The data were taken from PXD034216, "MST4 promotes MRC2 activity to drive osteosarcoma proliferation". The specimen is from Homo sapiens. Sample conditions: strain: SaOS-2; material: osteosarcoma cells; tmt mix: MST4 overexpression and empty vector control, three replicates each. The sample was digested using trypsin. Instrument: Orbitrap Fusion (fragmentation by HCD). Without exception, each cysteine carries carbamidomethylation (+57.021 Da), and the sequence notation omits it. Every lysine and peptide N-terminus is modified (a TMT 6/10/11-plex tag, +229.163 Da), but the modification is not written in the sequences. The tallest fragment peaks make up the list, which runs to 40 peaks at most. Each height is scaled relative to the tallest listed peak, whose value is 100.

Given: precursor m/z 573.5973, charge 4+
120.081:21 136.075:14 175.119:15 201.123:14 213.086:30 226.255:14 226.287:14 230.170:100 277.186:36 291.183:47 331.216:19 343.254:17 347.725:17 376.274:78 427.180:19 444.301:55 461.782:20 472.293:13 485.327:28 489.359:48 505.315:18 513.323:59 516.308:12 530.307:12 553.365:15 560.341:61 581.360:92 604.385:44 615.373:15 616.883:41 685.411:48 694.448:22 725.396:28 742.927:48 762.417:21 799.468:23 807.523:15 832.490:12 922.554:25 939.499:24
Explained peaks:
* 230.170 = cleaved tag
* 291.183 = b3++
* 343.254 = b1
* 347.725 = b4++
* 376.274 = y1
* 444.301 = b2
* 461.782 = b6++
* 505.315 = y2
* 530.307 = b7++
* 553.365 = a3
* 560.341 = y5++
* 581.360 = b3
* 616.883 = y6++
* 685.411 = y7++
* 694.448 = b4
* 742.927 = y8++
* 762.417 = y4
* 799.468 = y9++
* 807.523 = b5
* 922.554 = b6
Possible identities:
1. LTHLIDHLKEQEK (prob. 0.99)
Molecular formula: C95[13C]12H178N23[15N]3O28
Theoretical neutral mass: 2290.3618 Da
Intensity explained: 62%
Taxon: Homo sapiens
Measured neutral mass: 2290.360 Da
Order taken from the database: E10-Q11